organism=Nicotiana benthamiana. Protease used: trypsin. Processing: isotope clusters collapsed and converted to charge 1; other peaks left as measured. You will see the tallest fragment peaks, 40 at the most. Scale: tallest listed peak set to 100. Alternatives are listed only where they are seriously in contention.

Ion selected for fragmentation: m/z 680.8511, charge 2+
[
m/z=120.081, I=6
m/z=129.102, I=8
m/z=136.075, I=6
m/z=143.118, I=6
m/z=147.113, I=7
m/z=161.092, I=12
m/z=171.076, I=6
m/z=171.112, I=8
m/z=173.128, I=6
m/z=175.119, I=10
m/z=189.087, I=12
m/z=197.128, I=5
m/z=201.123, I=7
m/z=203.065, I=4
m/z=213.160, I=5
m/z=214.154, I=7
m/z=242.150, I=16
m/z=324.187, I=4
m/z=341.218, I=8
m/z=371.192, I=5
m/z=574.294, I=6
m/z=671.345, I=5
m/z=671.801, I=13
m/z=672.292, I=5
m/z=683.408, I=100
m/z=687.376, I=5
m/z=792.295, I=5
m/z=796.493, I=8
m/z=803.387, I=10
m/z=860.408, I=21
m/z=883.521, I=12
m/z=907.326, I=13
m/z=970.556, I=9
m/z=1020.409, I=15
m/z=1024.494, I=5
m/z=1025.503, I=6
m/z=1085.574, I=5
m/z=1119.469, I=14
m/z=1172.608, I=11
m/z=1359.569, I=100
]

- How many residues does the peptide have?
  It contains 14 residues.

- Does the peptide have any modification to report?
  Negative.

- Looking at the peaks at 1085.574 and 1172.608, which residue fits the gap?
  Peak-to-peak difference 87.034; matches serine (S), residue mass 87.032.

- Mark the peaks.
    147.113 y1
  683.408 y7
  796.493 y8
  883.521 y9
  970.556 y10
  1085.574 y11
  1172.608 y12
  189.087 b2
  129.102 y1-18
  201.123 y2-17
  171.076 b2-18
  161.092 a2

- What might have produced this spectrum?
  TSSDSSLPPISAAK (0.99)

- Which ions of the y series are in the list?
  y1, y7, y8, y9, y10, y11 and y12.

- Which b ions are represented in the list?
  b2.